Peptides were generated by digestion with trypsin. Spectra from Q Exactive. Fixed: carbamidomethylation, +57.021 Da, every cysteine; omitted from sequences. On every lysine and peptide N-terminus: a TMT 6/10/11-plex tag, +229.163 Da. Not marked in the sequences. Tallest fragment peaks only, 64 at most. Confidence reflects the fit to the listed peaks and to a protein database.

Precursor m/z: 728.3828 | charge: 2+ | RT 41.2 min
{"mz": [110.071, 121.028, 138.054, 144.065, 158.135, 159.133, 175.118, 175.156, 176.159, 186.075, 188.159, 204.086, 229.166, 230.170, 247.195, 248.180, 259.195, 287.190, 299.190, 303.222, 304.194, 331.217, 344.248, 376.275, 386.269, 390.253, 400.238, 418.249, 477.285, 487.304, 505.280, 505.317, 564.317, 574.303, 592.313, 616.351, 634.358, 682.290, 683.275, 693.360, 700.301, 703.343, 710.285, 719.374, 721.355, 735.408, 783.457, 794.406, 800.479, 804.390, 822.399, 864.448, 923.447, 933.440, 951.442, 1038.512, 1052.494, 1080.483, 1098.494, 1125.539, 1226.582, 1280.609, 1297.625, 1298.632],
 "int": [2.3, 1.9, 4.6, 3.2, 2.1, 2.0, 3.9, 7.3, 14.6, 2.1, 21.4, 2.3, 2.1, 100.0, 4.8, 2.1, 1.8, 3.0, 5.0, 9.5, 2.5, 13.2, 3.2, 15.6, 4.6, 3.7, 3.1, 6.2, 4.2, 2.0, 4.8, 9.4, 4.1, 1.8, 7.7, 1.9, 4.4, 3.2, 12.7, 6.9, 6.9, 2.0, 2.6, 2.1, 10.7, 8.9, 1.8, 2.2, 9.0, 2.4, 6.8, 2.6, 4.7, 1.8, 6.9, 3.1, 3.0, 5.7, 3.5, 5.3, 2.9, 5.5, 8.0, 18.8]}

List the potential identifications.
  TSSSETEEK (0.99)

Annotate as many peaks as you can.
cleaved tag 230.17, y1+ 376.28, b1+ 331.22, b5+ 721.36, a1+ 303.22, y2+ 505.32, y4+ 735.41, b4+ 592.31, b7+ 951.44, a5+ 693.36, b6+ 822.40, b2+ 418.25, b8+ 1080.48, y8+ 1125.54, b3+ 505.28, a7+ 923.45, y3+ 634.36, a3+ 477.29, a4+ 564.32, a2+ 390.25, b2-H2O+ 400.24, y7+ 1038.51, a8+ 1052.49, y5+ 864.45, b6-H2O+ 804.39, a6+ 794.41, precursor-H2O++ 719.37, b5-H2O+ 703.34, y2-H2O+ 487.30, y3-H2O+ 616.35, b4-H2O+ 574.30, b7-H2O+ 933.44

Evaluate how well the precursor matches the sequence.
Taking 728.3826 as the calculated m/z, the error equals +0.3 ppm.

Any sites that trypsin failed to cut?
No.